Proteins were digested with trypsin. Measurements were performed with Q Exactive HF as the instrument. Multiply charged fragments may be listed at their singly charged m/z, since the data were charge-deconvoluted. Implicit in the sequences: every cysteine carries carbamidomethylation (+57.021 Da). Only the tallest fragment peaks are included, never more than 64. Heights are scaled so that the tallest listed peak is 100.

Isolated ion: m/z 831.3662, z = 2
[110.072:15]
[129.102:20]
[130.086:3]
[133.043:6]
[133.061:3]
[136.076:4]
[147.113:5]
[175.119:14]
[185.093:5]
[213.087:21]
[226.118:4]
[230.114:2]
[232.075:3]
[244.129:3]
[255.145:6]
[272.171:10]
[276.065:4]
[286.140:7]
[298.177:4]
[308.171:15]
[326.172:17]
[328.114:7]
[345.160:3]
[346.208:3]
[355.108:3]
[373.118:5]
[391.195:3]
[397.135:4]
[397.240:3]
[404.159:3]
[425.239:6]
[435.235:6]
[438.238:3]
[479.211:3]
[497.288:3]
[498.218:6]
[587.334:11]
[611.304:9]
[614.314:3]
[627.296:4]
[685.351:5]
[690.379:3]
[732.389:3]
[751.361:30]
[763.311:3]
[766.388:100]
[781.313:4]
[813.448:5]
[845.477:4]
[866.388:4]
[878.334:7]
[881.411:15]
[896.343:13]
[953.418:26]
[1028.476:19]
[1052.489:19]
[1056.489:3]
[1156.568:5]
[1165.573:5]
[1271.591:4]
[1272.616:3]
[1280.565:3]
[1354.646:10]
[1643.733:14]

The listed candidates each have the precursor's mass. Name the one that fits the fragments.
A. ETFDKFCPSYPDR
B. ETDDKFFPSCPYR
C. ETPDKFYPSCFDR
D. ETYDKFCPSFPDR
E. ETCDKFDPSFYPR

E, ETCDKFDPSFYPR. b and y ions matched in the spectrum: 1 for A, 2 for B, 2 for C, 1 for D and 10 for E.

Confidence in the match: firm, 99%
Fragment annotation:
m/z 175.12: y1
m/z 272.17: y2
m/z 435.24: y3
m/z 766.39: y6
m/z 881.41: y7
m/z 1028.48: y8
m/z 1156.57: y9
m/z 1271.59: y10
m/z 781.31: b6
m/z 896.34: b7
m/z 255.15: y2-NH3
m/z 627.30: y10-H2O++
m/z 213.09: b2-H2O
m/z 373.12: b3-H2O
m/z 763.31: b6-H2O
m/z 878.33: b7-H2O
m/z 185.09: internal-PS
m/z 244.13: internal-DK
m/z 276.07: internal-CD
m/z 391.20: internal-DKF
m/z 404.16: internal-CDK
m/z 133.04: imm(C(cam))
m/z 136.08: imm(Y)